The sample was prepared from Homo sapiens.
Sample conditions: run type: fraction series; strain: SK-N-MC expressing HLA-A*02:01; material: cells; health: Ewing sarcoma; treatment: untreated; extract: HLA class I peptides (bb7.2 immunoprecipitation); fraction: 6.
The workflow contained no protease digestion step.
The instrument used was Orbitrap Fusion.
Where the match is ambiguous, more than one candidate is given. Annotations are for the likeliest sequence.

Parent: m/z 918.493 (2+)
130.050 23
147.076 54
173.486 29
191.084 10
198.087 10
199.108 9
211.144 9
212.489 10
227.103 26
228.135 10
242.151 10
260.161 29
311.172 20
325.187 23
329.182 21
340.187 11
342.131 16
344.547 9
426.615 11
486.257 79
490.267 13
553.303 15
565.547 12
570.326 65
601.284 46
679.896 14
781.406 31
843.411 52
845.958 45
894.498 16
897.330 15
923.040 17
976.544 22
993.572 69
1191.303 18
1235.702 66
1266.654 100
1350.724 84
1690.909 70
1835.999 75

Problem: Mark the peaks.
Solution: {"y1-NH3": 130.050, "y1": 147.076, "b2-H2O": 198.087, "internal-PE-CO": 199.108, "internal-PL": 211.144, "internal-PE": 227.103, "internal-LN": 228.135, "y2-H2O": 242.151, "y2": 260.161, "b3-H2O": 311.172, "internal-PLN": 325.187, "b3": 329.182, "internal-PEI": 340.187, "internal-DPE": 342.131, "y4": 486.257, "b5-NH3": 553.303, "b5": 570.326, "y5": 601.284, "y7": 843.411, "b8": 894.498, "b9-NH3": 976.544, "b9": 993.572, "b11": 1235.702, "y11": 1266.654, "b12": 1350.724, "y15-NH3": 1690.909}

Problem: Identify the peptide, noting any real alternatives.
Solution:
1) QSLLQPLNVEIDPEIQ: confident, 99%

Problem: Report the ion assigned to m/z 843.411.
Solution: For m/z 843.411, the assignment is y7: the last 7 residues (EIDPEIQ), charge 1+.